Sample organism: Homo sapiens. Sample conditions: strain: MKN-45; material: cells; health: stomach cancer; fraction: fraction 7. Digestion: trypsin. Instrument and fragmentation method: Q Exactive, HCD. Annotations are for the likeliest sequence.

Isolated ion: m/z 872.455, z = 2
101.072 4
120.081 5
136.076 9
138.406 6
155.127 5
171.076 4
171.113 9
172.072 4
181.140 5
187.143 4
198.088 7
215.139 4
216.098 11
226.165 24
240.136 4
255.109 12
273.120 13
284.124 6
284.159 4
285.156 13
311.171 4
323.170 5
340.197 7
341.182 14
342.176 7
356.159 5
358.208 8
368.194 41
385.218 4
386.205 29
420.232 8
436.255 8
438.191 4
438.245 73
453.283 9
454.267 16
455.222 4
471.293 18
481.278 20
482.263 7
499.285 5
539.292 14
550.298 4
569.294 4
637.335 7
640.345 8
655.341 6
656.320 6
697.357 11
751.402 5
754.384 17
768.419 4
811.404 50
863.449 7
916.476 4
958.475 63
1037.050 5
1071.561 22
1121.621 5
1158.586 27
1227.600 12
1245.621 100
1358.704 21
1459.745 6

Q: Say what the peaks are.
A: 155.127: y1, 226.165: y2, 438.245: y4, 539.292: y5, 640.345: y6, 697.357: y7, 754.384: y8, 811.404: y9, 958.475: y10, 1071.561: y11, 1158.586: y12, 1245.621: y13, 1358.704: y14, 1459.745: y15, 171.113: b2, 285.156: b3, 386.205: b4, 499.285: b5, 420.232: y4-H2O, 1227.600: y13-H2O, 368.194: b4-H2O, 481.278: b5-H2O, 482.263: b5-NH3, 569.294: b6-NH3, 655.341: b7-H2O, 656.320: b7-NH3, 768.419: b8-H2O, 916.476: b9-NH3, 358.208: a4, 471.293: a5, 863.449: precursor-H2O^2+, 172.072: int GN, 187.143: int TI-CO, 198.088: int NT-H2O, 215.139: int TI, 216.098: int NT, 255.109: int GNT-H2O, 273.120: int GNT, 284.124: int PDA, 120.081: imm(F)

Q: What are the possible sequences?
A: LGNTISSLFGGGTTPDAK[+8.0142]
Est. probability: 0.99

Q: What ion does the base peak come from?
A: The signal at m/z 1245.621 corresponds to y13, namely the last 13 residues (SSLFGGGTTPDAK), charge 1+.

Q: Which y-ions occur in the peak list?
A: y1, y2, y4, y5, y6, y7, y8, y9, y10, y11, y12, y13, y14 and y15.

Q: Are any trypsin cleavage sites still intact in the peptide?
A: It has none.